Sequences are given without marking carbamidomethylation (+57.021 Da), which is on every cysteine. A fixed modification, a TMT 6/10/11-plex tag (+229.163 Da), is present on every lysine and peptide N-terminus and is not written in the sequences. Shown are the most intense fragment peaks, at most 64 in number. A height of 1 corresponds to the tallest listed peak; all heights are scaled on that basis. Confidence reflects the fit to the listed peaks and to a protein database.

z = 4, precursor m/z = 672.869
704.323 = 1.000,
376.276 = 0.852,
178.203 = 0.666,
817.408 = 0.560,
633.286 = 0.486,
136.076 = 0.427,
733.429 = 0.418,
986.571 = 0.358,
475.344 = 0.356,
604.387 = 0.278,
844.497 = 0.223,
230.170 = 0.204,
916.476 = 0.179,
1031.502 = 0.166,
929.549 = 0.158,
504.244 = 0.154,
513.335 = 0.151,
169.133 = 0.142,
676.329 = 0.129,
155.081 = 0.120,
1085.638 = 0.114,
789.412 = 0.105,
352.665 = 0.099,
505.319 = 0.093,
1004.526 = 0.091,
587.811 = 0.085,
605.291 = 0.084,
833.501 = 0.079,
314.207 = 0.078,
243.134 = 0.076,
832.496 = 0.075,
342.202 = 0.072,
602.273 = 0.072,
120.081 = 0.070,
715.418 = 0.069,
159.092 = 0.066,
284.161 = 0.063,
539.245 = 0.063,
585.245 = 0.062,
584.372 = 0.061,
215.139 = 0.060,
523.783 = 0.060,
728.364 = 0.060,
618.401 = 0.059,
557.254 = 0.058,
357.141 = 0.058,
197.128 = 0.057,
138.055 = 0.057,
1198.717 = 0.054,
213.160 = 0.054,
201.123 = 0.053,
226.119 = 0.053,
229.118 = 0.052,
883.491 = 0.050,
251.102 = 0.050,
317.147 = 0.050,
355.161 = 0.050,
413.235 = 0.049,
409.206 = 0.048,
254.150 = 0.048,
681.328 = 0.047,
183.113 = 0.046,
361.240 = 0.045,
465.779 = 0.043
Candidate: GGCEAIVDTGTSLLVGPVEEVK
Match confidence: 99%
Formula: C111[13C]8H200N26[15N]2O39S
Explained intensity: 66%
Interpreted peaks:
704.323 = 1.000 [b5],
376.276 = 0.852 [y1],
178.203 = 0.666 [none],
817.408 = 0.560 [b6],
633.286 = 0.486 [b4],
136.076 = 0.427 [none],
733.429 = 0.418 [y4],
986.571 = 0.358 [y7],
475.344 = 0.356 [y2],
604.387 = 0.278 [y3],
844.497 = 0.223 [none],
230.170 = 0.204 [tag ion],
916.476 = 0.179 [b7],
1031.502 = 0.166 [b8],
929.549 = 0.158 [y6],
504.244 = 0.154 [b3],
513.335 = 0.151 [none],
169.133 = 0.142 [int. PV-CO],
676.329 = 0.129 [a5],
155.081 = 0.120 [int. GP],
1085.638 = 0.114 [y8],
789.412 = 0.105 [a6],
352.665 = 0.099 [none],
505.319 = 0.093 [none],
1004.526 = 0.091 [none],
587.811 = 0.085 [none],
605.291 = 0.084 [a4],
833.501 = 0.079 [y5 isotope],
314.207 = 0.078 [int. SLL],
243.134 = 0.076 [none],
832.496 = 0.075 [y5],
342.202 = 0.072 [none],
602.273 = 0.072 [none],
120.081 = 0.070 [none],
715.418 = 0.069 [y4-H2O],
159.092 = 0.066 [none],
284.161 = 0.063 [none],
539.245 = 0.063 [none],
585.245 = 0.062 [none],
584.372 = 0.061 [none],
215.139 = 0.060 [none],
523.783 = 0.060 [none],
728.364 = 0.060 [none],
618.401 = 0.059 [none],
557.254 = 0.058 [none],
357.141 = 0.058 [none],
197.128 = 0.057 [int. PV],
138.055 = 0.057 [none],
1198.717 = 0.054 [y9],
213.160 = 0.054 [int. IV],
201.123 = 0.053 [int. SL],
226.119 = 0.053 [none],
229.118 = 0.052 [int. VE],
883.491 = 0.050 [none],
251.102 = 0.050 [none],
317.147 = 0.050 [none],
355.161 = 0.050 [none],
413.235 = 0.049 [none],
409.206 = 0.048 [none],
254.150 = 0.048 [int. VGP],
681.328 = 0.047 [none],
183.113 = 0.046 [int. SL-H2O],
361.240 = 0.045 [none],
465.779 = 0.043 [none]

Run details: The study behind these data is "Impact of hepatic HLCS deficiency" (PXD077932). Source species: Mus musculus. Digested with trypsin. MS instrument: Orbitrap Fusion Lumos | fragmentation: HCD.